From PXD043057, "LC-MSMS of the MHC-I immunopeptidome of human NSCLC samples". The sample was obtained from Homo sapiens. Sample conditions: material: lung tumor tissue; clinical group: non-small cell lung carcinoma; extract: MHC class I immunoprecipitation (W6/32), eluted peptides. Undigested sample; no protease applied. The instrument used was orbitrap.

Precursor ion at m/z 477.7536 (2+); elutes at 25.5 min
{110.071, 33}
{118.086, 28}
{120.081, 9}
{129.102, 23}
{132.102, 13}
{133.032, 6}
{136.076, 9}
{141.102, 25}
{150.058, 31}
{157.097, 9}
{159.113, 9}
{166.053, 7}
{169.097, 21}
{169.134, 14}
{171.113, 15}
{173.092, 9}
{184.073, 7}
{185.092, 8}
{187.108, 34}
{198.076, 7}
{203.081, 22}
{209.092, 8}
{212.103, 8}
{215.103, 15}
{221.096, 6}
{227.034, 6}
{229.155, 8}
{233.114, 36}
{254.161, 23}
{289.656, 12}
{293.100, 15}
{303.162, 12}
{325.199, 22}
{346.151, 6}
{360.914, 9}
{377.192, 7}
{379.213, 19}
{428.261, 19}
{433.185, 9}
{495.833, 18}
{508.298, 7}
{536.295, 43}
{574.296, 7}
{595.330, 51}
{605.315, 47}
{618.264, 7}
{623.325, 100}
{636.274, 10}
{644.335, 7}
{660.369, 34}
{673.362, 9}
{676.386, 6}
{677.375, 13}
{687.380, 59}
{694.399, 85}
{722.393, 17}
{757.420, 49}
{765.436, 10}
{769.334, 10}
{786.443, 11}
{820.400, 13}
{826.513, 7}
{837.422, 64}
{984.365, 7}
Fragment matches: y1 = 118.086; y2 = 233.114; b2 = 254.161; b3 = 325.199; b5 = 536.295; b6 = 623.325; b7 = 722.393; b8 = 837.422; y2-18 = 215.103; b6-18 = 605.315; b6-18(2+) = 303.162; b8-17 = 820.400; a5 = 508.298; a6 = 595.330; a7 = 694.399
Interpretation: RPAPNSVDV
Chance of being right: 99%
Elemental formula: C40H67N13O14
Mass error: -0.4 ppm
Backbone bonds with an ion: 6 of 8
Source protein: Cadherin-11 (CDH11, P55287)
Residues: 709-717
Organism: Homo sapiens
Order not shown by the fragments: R1-P2, P4-N5